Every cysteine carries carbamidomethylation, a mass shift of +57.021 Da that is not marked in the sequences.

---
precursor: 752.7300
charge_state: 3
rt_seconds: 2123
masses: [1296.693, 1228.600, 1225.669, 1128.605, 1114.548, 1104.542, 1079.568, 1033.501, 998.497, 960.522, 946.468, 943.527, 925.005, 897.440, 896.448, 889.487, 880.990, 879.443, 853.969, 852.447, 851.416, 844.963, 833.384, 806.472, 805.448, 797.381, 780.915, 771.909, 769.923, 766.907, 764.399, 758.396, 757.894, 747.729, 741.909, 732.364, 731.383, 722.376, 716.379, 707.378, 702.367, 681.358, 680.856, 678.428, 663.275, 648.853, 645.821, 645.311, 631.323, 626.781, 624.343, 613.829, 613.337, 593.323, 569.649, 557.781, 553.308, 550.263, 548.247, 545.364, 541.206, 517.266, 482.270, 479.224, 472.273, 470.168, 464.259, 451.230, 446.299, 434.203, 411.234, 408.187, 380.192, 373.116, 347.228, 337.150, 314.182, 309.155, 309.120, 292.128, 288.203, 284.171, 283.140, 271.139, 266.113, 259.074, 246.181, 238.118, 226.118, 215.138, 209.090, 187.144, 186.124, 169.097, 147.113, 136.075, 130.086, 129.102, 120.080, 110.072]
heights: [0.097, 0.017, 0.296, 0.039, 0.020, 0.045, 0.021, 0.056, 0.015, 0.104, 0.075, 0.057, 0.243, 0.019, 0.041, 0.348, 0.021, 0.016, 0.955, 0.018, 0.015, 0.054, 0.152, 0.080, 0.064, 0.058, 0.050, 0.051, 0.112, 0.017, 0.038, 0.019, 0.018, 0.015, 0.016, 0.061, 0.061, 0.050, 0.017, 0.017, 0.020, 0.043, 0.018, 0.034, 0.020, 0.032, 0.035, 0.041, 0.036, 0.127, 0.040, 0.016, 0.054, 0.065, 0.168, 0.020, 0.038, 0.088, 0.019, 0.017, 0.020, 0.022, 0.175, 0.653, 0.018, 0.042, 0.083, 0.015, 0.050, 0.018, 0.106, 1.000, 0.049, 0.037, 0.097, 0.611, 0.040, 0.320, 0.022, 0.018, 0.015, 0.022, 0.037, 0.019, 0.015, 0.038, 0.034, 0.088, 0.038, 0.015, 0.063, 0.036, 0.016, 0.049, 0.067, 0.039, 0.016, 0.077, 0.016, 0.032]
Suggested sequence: [-17.0265]-QPGAAAAPAGGKAPGQHGGFVVTVK
Reliability: very likely, 90%
Elemental formula: C101H158N30O29 | Cleavages seen: 18 of 24 | Order not fixed by the main ion series: Q1-P2, G10-K12, G15-Q16, G18-F20
Marked peaks: 110.072 Imm-H, 120.080 Imm-F, 129.102 y_1-H2O, 130.086 y_1-NH3, 147.113 y_1, 169.097 internal AP, 186.124 internal GK, 209.090 b_2, 215.138 y_4-NH3²⁺, 226.118 internal PGA, 238.118 a_3, 246.181 y_2, 266.113 b_3, 271.139 internal GAAA, 283.140 internal PGQ, 309.155 a_4, 314.182 internal AGGK, 337.150 b_4, 347.228 y_3, 380.192 a_5, 408.187 b_5, 411.234 internal PAGGK, 446.299 y_4, 451.230 a_6, 472.273 y_9²⁺, 479.224 b_6, 482.270 internal PAGGKA, 545.364 y_5, 550.263 b_7, 613.337 y_12²⁺, 648.853 y_13²⁺, 769.923 y_16²⁺, 805.448 y_17²⁺, 806.472 y_8, 844.963 y_18-H2O²⁺, 853.969 y_18²⁺, 889.487 y_19²⁺, 897.440 b_21-NH3²⁺, 925.005 y_20²⁺, 943.527 y_9, 960.522 y_21²⁺, 1128.605 y_11, 1225.669 y_12, 1296.693 y_13

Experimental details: Sample species: Homo sapiens. The proteins had been digested by trypsin. The method of fragmentation was HCD.